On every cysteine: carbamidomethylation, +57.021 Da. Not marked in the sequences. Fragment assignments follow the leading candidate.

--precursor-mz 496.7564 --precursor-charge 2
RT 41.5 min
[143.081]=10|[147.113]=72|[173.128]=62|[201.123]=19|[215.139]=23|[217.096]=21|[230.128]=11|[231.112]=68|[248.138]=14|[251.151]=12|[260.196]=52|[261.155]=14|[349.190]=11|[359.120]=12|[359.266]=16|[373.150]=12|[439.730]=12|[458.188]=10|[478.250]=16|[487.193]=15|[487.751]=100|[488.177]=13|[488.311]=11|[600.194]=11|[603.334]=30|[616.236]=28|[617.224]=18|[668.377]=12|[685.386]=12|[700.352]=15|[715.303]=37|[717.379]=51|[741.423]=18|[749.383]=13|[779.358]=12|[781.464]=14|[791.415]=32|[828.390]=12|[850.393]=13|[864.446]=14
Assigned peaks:
y1 +K	147.113
y2 +L	260.196
y3 +V	359.266
y4 +E	488.311
y5 +D	603.334
y6 +N	717.379
y7 +F	864.446
y6-17	700.352
b3-17	373.150
b4-18	487.193
b4-17	488.177
b5-18	616.236
b5-17	617.224
b6-18	715.303
b7-18	828.390
a2	248.138
precursor-18^2	487.751
internal NDE	359.120
internal NDEV	458.188
Assignment: QFNDEVLK [almost certain]
Modified residues: none
Elemental formula: C44H69N11O15
Calculated monoisotopic mass: 991.4975 Da
Intensity explained: 56%
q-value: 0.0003
Neutral mass: 991.498 Da
Residues the ladder does not order: none

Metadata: This one is from Bos taurus. Conditions of this sample: material: testes parenchyma. The peptides result from digestion with trypsin. Spectra were recorded on Q Exactive using HCD fragmentation.